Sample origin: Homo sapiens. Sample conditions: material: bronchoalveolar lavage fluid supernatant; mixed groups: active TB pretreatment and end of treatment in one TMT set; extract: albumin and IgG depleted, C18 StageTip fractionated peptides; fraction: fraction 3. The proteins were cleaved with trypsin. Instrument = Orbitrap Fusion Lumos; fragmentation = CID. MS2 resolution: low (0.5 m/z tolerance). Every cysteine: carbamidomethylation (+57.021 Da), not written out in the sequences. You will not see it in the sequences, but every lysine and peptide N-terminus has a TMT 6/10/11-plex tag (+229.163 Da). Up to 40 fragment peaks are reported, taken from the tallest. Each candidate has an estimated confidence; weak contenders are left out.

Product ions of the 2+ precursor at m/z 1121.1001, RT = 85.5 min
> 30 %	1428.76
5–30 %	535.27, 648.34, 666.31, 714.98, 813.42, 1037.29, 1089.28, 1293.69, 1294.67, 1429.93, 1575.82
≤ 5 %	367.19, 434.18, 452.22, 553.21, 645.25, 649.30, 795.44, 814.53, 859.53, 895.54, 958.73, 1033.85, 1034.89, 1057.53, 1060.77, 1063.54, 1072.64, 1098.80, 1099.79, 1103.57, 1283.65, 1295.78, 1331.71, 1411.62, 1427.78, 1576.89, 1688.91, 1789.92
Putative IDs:
* ASTELQVNIVN(deam)LNDEVPR (confidence 20%)
* ASTELQVNIVNLN(deam)DEVPR (confidence 20%)
Neutral mass: 2240.186 Da
Annotation for the first candidate: b6 (859.53); b7 (958.73); b8 (1072.64); y11 (1283.65)